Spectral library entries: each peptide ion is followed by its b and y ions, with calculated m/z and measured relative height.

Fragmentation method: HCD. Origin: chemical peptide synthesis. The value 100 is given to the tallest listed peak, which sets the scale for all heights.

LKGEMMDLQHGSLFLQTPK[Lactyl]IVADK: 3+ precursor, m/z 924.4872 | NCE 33
147.113 | 36 [y1+]
242.186 | 39 [b2+]
262.140 | 26 [y2+]
299.208 | 8 [b3+]
333.177 | 50 [y3+]
421.753 | 10 [y7++]
428.250 | 7 [b4+]
432.245 | 49 [y4+]
472.277 | 3 [y8++]
545.329 | 22 [y5+]
620.794 | 8 [b11++]
664.310 | 15 [b12++]
690.331 | 3 [b6+]
720.852 | 10 [b13++]
745.445 | 4 [y6+]
794.387 | 16 [b14++]
805.358 | 9 [b7+]
842.498 | 100 [y7+]
850.929 | 4 [b15++]
863.480 | 5 [y15++]
914.958 | 4 [b16++]
918.442 | 6 [b8+]
943.546 | 43 [y8+]
1046.501 | 11 [b9+]
1071.604 | 25 [y9+]
1184.688 | 26 [y10+]
1240.581 | 3 [b11+]
1265.638 | 4 [y22++]
1331.757 | 18 [y11+]
1440.697 | 4 [b13+]
1444.841 | 8 [y12+]
1587.766 | 10 [b14+]
1588.895 | 7 [y14+]
1725.953 | 6 [y15+]

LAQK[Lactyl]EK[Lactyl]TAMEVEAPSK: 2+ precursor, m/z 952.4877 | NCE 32
147.113 | 17 [y1+]
185.128 | 11 [b2+]
234.145 | 11 [y2+]
313.187 | 44 [b3+]
331.198 | 100 [y3+]
402.235 | 55 [y4+]
513.303 | 19 [b4+]
531.277 | 17 [y5+]
630.346 | 18 [y6+]
637.818 | 4 [b10++]
642.346 | 13 [b5+]
759.388 | 12 [y7+]
787.393 | 3 [b13++]
796.398 | 12 [y13++]
842.462 | 8 [b6+]
860.427 | 3 [y14++]
890.429 | 15 [y8+]
961.466 | 24 [y9+]
1014.547 | 3 [b8+]
1062.514 | 29 [y10+]
1262.630 | 26 [y11+]
1274.630 | 6 [b10+]
1373.698 | 9 [b11+]
1391.672 | 25 [y12+]
1502.741 | 5 [b12+]
1573.778 | 8 [b13+]
1591.788 | 10 [y13+]
1719.847 | 1 [y14+]

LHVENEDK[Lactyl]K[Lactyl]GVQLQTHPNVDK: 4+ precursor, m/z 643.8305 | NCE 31
147.113 | 28 [y1+]
240.134 | 1 [b4++]
251.150 | 43 [b2+]
262.140 | 37 [y2+]
286.656 | 1 [y5++]
297.156 | 2 [b5++]
350.219 | 30 [b3+]
351.189 | 1 [y9+++]
361.208 | 5 [y3+]
361.677 | 1 [b6++]
393.875 | 1 [y10+++]
405.709 | 8 [y7++]
413.207 | 1 [b9+++]
419.190 | 1 [b7++]
469.738 | 4 [y8++]
475.251 | 6 [y4+]
479.261 | 19 [b4+]
512.611 | 7 [y13+++]
519.249 | 1 [b8++]
526.280 | 16 [y9++]
572.304 | 79 [y5+]
579.316 | 15 [y14+++]
590.309 | 28 [y10++]
593.304 | 21 [b5+]
617.658 | 1 [y15+++]
619.307 | 5 [b9++]
639.844 | 19 [y11++]
647.817 | 2 [b10++]
668.354 | 100 [y12++]
709.363 | 24 [y6+]
722.347 | 14 [b6+]
768.412 | 44 [y13++]
774.724 | 1 [y19+++]
810.410 | 25 [y7+]
837.374 | 31 [b7+]
868.471 | 3 [y14++]
925.984 | 3 [y15++]
938.469 | 24 [y8+]
1037.490 | 38 [b8+]
1051.553 | 22 [y9+]
1161.582 | 1 [y19++]
1179.612 | 13 [y10+]
1237.606 | 4 [b9+]
1278.680 | 1 [y11+]
1294.627 | 2 [b10+]
1335.702 | 3 [y12+]
1535.818 | 1 [y13+]

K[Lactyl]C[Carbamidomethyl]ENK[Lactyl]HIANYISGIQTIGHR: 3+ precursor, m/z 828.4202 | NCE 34
175.119 | 29 [y1+]
369.199 | 12 [y3+]
482.283 | 7 [y4+]
484.767 | 6 [y9++]
583.331 | 25 [y5+]
711.390 | 34 [y6+]
824.474 | 11 [y7+]
881.495 | 29 [y8+]
968.527 | 100 [y9+]
1081.611 | 23 [y10+]
1155.071 | 5 [b19++]
1244.675 | 6 [y11+]
1358.718 | 16 [y12+]
1429.755 | 10 [y13+]

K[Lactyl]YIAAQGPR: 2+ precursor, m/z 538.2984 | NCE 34
175.119 | 18 [y1+]
272.172 | 2 [y2+]
329.193 | 8 [y3+]
364.187 | 22 [b2+]
457.252 | 8 [y4+]
477.271 | 13 [b3+]
528.289 | 20 [y5+]
599.326 | 62 [y6+]
712.410 | 100 [y7+]
875.473 | 35 [y8+]

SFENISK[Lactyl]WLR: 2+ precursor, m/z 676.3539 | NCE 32
175.119 | 35 [y1+]
235.108 | 48 [b2+]
288.203 | 12 [y2+]
364.150 | 12 [b3+]
381.219 | 2 [y5++]
437.761 | 1 [y6++]
474.282 | 26 [y3+]
478.193 | 11 [b4+]
494.782 | 1 [y7++]
589.298 | 1 [b9++]
591.277 | 10 [b5+]
632.838 | 1 [y9++]
674.398 | 17 [y4+]
678.309 | 1 [b6+]
761.430 | 100 [y5+]
874.515 | 24 [y6+]
878.425 | 2 [b7+]
988.557 | 38 [y7+]
1064.505 | 1 [b8+]
1117.600 | 35 [y8+]
1177.589 | 1 [b9+]

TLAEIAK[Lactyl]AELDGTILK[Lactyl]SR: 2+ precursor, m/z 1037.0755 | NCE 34
175.119 | 21 [y1+]
215.139 | 37 [b2+]
262.151 | 26 [y2+]
286.176 | 31 [b3+]
415.219 | 46 [b4+]
462.267 | 28 [y3+]
528.303 | 11 [b5+]
575.351 | 24 [y4+]
599.340 | 9 [b6+]
688.435 | 11 [y5+]
789.483 | 5 [y6+]
799.456 | 4 [b7+]
846.504 | 100 [y7+]
961.531 | 43 [y8+]
999.536 | 3 [b9+]
1074.615 | 44 [y9+]
1203.658 | 64 [y10+]
1274.695 | 99 [y11+]
1474.811 | 53 [y12+]
1545.848 | 63 [y13+]
1658.932 | 11 [y14+]
1859.012 | 3 [y16+]

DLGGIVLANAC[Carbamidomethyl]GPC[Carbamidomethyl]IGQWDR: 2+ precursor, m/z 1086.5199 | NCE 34
175.119 | 39 [y1+]
229.118 | 14 [b2+]
286.140 | 13 [b3+]
290.146 | 12 [y2+]
343.161 | 100 [b4+]
456.245 | 53 [b5+]
476.225 | 17 [y3+]
555.314 | 28 [b6+]
604.284 | 7 [y4+]
624.766 | 2 [y10++]
661.305 | 54 [y5+]
668.398 | 9 [b7+]
739.435 | 5 [b8+]
774.389 | 10 [y6+]
924.515 | 7 [b10+]
934.420 | 3 [y7+]
1031.473 | 40 [y8+]
1088.494 | 79 [y9+]
1248.525 | 74 [y10+]
1319.562 | 49 [y11+]
1433.605 | 89 [y12+]
1504.642 | 97 [y13+]
1617.726 | 67 [y14+]
1716.794 | 29 [y15+]
1829.879 | 1 [y16+]

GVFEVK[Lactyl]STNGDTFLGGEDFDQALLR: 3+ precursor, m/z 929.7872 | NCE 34
157.097 | 3 [b2+]
175.119 | 22 [y1+]
288.203 | 18 [y2+]
304.166 | 10 [b3+]
358.208 | 3 [y6++]
401.287 | 10 [y3+]
433.208 | 14 [b4+]
472.324 | 12 [y4+]
532.277 | 9 [b5+]
600.383 | 35 [y5+]
715.410 | 21 [y6+]
732.393 | 11 [b6+]
819.425 | 3 [b7+]
862.478 | 27 [y7+]
977.505 | 35 [y8+]
1106.548 | 11 [y9+]
1163.569 | 32 [y10+]
1220.591 | 100 [y11+]
1307.611 | 6 [b12+]
1333.675 | 22 [y12+]
1480.743 | 5 [y13+]
1581.791 | 3 [y14+]